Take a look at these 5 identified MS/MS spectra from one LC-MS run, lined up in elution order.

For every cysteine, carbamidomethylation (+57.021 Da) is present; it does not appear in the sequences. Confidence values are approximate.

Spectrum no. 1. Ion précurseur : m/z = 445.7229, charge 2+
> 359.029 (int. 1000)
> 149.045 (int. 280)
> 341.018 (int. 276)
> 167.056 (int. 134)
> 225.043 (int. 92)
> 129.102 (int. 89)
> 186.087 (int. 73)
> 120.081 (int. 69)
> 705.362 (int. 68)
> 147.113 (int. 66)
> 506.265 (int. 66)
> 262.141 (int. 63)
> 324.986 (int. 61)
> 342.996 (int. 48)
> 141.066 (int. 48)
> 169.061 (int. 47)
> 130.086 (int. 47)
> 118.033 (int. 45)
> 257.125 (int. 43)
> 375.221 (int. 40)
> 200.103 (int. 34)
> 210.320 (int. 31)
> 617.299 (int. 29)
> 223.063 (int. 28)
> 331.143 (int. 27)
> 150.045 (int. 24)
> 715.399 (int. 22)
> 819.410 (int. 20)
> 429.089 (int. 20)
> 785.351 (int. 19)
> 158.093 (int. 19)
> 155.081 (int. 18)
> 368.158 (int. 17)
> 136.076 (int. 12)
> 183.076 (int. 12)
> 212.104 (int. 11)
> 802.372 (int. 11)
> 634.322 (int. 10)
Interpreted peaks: {"y1": 147.113, "y2": 262.141, "y3": 375.221, "y4": 506.265, "y5": 634.322, "y6": 705.362, "y7": 819.410, "b2": 186.087, "b3": 257.125, "y1-H2O": 129.102, "y1-NH3": 130.086, "y5-NH3": 617.299, "y7-NH3": 802.372, "b2-NH3": 169.061, "b4-NH3": 368.158, "a2": 158.093, "AQM internal": 331.143}
Top candidate: ANAQMLDK
Confidence in the match: 0.99

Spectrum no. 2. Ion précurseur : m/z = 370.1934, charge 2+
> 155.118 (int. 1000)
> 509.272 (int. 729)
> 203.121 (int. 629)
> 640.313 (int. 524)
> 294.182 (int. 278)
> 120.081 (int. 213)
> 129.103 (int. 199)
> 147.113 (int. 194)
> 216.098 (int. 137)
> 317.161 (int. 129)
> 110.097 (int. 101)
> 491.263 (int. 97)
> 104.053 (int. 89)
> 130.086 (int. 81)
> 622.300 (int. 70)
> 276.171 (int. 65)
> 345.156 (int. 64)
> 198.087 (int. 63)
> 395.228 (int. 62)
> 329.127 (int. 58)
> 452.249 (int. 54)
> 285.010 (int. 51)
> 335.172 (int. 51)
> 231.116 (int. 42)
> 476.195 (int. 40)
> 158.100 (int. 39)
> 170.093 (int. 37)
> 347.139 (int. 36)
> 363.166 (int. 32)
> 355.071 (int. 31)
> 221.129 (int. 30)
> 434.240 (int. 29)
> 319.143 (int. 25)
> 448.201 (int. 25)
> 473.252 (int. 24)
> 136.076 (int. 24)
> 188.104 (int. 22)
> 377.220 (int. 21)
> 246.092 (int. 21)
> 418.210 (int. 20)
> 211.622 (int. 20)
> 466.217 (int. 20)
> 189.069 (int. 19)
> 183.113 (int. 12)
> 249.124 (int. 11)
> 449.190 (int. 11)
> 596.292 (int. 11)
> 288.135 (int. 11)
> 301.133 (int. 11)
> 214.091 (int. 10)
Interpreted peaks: {"y1": 147.113, "y2": 294.182, "y3": 395.228, "y4": 452.249, "y5": 509.272, "y6": 640.313, "b2": 231.116, "b3": 288.135, "b4": 345.156, "y1-H2O": 129.103, "y1-NH3": 130.086, "y2-H2O": 276.171, "y3-H2O": 377.220, "y4-H2O": 434.240, "y5-H2O": 491.263, "y6-H2O": 622.300, "a2": 203.121, "MG internal": 189.069, "GGT-H2O internal": 198.087, "GGT internal": 216.098, "TF-CO internal": 221.129, "MGG internal": 246.092, "TF internal": 249.124, "MGGT internal": 347.139, "GGTF internal": 363.166, "imm(M)": 104.053, "imm(F)": 120.081}
Top candidate: VMGGTFK
Confidence in the match: 0.99

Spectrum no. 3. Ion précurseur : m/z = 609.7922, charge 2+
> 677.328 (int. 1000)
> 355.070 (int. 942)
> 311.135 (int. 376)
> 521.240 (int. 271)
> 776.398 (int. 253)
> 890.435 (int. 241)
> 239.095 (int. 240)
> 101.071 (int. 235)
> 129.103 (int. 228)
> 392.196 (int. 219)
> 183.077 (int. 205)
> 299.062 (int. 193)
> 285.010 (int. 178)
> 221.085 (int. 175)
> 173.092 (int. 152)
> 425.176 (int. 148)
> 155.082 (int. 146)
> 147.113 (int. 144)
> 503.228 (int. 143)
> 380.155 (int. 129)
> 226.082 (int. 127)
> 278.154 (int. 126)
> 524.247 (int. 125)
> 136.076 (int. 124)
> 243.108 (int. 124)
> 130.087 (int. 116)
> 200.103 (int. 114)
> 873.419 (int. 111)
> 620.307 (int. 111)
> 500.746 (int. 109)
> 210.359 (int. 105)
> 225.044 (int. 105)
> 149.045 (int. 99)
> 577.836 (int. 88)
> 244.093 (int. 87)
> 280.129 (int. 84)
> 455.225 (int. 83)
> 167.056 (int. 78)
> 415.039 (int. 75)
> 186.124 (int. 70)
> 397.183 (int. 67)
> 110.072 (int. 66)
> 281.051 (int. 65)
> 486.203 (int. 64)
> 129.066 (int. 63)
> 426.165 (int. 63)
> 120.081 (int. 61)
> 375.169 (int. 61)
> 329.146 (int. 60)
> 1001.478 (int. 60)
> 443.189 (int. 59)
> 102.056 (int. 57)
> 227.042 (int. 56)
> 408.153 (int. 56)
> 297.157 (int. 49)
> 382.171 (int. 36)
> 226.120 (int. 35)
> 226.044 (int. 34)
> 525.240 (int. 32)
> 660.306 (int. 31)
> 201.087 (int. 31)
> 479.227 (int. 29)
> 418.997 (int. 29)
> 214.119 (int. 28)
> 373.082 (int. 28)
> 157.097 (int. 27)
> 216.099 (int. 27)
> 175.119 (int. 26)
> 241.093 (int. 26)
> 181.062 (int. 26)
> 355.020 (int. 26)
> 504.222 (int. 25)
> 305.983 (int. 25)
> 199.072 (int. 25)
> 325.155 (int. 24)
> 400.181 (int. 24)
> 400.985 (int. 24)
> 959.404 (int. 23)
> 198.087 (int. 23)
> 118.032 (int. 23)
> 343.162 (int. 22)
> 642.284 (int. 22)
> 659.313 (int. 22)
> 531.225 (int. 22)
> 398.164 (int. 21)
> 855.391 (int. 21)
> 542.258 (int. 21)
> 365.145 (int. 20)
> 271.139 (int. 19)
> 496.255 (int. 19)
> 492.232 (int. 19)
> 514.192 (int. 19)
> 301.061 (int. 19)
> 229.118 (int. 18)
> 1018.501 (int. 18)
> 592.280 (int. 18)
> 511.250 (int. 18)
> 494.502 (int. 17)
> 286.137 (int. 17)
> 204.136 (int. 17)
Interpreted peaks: {"y1": 147.113, "y2": 278.154, "y3": 392.196, "y4": 521.240, "y5": 620.307, "y6": 677.328, "y7": 776.398, "y8": 890.435, "y9": 1018.501, "b2": 201.087, "b3": 329.146, "b4": 443.189, "b5": 542.258, "y1-H2O": 129.103, "y1-NH3": 130.087, "y3-NH3": 375.169, "y4-H2O": 503.228, "y6-H2O": 659.313, "y6-NH3": 660.306, "y8-NH3": 873.419, "y9-NH3": 1001.478, "y9-H2O²⁺": 500.746, "b2-H2O": 183.077, "b3-H2O": 311.135, "b4-H2O": 425.176, "b4-NH3": 426.165, "b5-H2O": 524.247, "a1": 102.056, "a2": 173.092, "VG internal": 157.097, "NV-CO internal": 186.124, "AQ internal": 200.103, "NV internal": 214.119, "EN-CO internal": 216.099, "EN-H2O internal": 226.082, "VE internal": 229.118, "QN internal": 243.108, "EN internal": 244.093, "NVG internal": 271.139, "VEN internal": 343.162, "GVEN internal": 400.181, "imm(Q)": 101.071}
Top candidate: EAQNVGVENMK
Confidence in the match: 0.99

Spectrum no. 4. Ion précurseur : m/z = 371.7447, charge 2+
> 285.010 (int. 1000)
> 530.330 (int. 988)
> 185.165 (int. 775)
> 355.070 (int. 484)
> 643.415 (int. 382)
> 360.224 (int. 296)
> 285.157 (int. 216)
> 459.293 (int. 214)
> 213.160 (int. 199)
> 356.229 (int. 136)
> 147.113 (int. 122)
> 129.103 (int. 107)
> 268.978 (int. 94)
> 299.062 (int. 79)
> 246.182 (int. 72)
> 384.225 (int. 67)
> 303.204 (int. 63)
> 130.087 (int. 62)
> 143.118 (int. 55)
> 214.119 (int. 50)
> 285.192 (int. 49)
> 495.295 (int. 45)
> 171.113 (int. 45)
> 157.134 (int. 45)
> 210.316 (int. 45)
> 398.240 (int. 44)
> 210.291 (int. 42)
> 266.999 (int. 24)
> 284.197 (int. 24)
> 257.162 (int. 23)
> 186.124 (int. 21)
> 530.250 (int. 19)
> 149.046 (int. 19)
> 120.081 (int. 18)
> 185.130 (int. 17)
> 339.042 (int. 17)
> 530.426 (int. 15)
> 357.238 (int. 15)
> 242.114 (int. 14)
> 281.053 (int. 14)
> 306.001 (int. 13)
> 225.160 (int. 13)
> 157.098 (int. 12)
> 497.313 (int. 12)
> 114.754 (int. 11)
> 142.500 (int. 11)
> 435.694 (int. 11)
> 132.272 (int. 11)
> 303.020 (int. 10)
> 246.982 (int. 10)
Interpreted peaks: {"y1": 147.113, "y2": 246.182, "y3": 303.204, "y4": 360.224, "y5": 459.293, "y6": 530.330, "y7": 643.415, "b2": 213.160, "b3": 284.197, "b6": 497.313, "y1-H2O": 129.103, "y1-NH3": 130.087, "y3-H2O": 285.192, "a2": 185.165, "AV-CO internal": 143.118, "VG internal": 157.098, "LA-CO internal": 157.134, "AV internal": 171.113, "LA internal": 185.130, "VGG internal": 214.119, "AVGG internal": 285.157}
Top candidate: VLAVGGVK
Confidence in the match: 0.99

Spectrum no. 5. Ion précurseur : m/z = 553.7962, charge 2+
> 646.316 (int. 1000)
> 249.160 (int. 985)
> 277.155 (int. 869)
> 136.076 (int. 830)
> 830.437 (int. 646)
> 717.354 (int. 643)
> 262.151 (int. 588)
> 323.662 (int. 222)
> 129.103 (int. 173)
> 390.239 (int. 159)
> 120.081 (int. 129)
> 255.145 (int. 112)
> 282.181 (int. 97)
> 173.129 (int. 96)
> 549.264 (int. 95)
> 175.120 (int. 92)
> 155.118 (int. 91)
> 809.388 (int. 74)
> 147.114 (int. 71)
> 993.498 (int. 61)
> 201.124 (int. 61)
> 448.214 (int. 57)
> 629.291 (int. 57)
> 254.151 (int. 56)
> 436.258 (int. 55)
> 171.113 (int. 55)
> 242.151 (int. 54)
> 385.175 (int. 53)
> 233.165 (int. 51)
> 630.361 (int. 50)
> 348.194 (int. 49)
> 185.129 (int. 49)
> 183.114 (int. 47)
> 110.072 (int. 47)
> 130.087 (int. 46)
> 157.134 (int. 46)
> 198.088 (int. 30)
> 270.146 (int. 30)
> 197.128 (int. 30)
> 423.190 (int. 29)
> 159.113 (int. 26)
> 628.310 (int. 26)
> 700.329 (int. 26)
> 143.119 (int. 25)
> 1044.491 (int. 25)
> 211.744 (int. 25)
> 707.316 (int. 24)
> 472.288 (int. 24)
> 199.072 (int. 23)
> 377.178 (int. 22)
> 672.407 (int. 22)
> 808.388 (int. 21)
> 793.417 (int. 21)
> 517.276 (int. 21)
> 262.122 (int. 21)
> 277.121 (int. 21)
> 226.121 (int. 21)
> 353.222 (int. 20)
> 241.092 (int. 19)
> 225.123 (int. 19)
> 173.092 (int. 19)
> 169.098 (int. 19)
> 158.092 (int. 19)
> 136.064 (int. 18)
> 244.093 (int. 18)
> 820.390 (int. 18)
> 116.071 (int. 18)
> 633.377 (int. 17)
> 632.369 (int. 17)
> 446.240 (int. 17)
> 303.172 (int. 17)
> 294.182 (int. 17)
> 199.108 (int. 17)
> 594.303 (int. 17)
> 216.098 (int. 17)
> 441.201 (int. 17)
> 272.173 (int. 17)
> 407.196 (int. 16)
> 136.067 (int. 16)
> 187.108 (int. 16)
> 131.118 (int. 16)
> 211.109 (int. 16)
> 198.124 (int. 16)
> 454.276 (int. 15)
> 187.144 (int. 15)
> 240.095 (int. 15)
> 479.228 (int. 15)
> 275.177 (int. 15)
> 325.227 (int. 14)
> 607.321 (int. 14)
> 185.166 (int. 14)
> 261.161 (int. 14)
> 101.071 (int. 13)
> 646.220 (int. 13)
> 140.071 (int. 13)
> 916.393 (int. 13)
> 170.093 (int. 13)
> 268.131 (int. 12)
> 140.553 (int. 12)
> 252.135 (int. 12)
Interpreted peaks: {"y1": 175.120, "y2": 262.151, "y3": 377.178, "y4": 448.214, "y5": 549.264, "y6": 646.316, "y6²⁺": 323.662, "y7": 717.354, "y8": 830.437, "y9": 993.498, "b2": 277.155, "b3": 390.239, "y1-NH3": 158.092, "y6-H2O": 628.310, "y6-NH3": 629.291, "y7-NH3": 700.329, "a2": 249.160, "IA-CO internal": 157.134, "AP internal": 169.098, "PT-CO internal": 171.113, "TA internal": 173.092, "IA internal": 185.129, "PT internal": 199.108, "APT-H2O internal": 252.135, "APT internal": 270.146, "IAP internal": 282.181, "YIA internal": 348.194, "PTAD internal": 385.175, "imm(Y)": 136.076}
Top candidate: LYIAPTADSR
Confidence in the match: 0.99

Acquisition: Sample source (organism): Clostridioides difficile 630. Sample details: strain: 630; material: spores; extract: total spore proteins, urea 8 M. Proteins were proteolysed with trypsin. Note that the data were acquired on Q Exactive HF with HCD fragmentation.